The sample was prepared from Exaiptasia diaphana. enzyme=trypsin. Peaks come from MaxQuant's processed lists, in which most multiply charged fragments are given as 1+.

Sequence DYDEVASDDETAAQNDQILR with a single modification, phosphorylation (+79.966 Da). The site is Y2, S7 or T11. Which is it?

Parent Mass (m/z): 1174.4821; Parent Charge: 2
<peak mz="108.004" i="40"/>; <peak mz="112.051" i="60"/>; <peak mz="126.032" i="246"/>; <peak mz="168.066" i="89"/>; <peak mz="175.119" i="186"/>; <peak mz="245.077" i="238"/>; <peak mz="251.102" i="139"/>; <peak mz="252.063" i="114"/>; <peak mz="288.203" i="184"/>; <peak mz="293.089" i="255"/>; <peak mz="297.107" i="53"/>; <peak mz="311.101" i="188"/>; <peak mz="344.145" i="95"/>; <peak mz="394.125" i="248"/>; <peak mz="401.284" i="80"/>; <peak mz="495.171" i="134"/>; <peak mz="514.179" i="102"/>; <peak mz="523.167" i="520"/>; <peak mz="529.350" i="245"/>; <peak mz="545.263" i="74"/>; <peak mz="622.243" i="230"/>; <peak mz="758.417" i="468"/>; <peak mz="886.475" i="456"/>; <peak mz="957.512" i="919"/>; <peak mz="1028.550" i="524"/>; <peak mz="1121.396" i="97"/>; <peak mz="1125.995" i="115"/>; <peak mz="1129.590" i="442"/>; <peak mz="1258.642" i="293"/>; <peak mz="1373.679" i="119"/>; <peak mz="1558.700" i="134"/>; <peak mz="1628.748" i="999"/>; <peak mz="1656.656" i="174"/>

On the basis of y10 at 1129.590, y11 at 1258.642 and y12 at 1373.679, the site that fits is S7, not T11. Checked against b3 at 394.125 and b4 at 523.167: S7 fits, no fit for Y2. The modified site is S7, giving DYDEVAS[Phospho]DDETAAQNDQILR.

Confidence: 0.99
Interpreted peaks: 175.119 (y1) | 245.077 (internal-DE) | 251.102 (a2) | 288.203 (y2) | 344.145 (internal-DEV) | 394.125 (b3) | 401.284 (y3) | 495.171 (a4) | 523.167 (b4) | 529.350 (y4) | 758.417 (y6) | 886.475 (y7) | 957.512 (y8) | 1028.550 (y9) | 1121.396 (b10-H3PO4) | 1129.590 (y10) | 1258.642 (y11) | 1373.679 (y12) | 1628.748 (y15-H3PO4)